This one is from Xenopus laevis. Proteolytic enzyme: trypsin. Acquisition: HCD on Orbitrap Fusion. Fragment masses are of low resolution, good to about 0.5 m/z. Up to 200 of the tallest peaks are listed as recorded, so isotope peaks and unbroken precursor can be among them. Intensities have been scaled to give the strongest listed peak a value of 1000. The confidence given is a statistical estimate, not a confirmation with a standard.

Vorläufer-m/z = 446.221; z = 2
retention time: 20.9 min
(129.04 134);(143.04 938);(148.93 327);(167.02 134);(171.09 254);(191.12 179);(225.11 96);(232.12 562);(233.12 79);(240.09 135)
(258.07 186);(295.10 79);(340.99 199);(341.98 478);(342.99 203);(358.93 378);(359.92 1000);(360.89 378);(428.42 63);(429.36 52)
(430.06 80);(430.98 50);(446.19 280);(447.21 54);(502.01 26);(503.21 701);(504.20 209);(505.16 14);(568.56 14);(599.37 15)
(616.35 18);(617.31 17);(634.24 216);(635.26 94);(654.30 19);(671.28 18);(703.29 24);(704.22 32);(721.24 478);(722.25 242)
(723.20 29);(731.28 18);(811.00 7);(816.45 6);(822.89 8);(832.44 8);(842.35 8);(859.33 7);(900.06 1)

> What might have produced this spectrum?
GLSMGVDGR
Confidence in the match: fairly confident, 95%

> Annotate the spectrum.
143.04,a2
171.09,b2
232.12,y2
240.09,b3-H2O
258.07,b3
503.21,y5
504.20,y5 isotope
634.24,y6
635.26,y6 isotope
703.29,y7-H2O
704.22,y7-NH3
721.24,y7
722.25,y7 isotope

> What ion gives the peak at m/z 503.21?
The signal at m/z 503.21 corresponds to y5, namely the last 5 residues (GVDGR), charge 1+.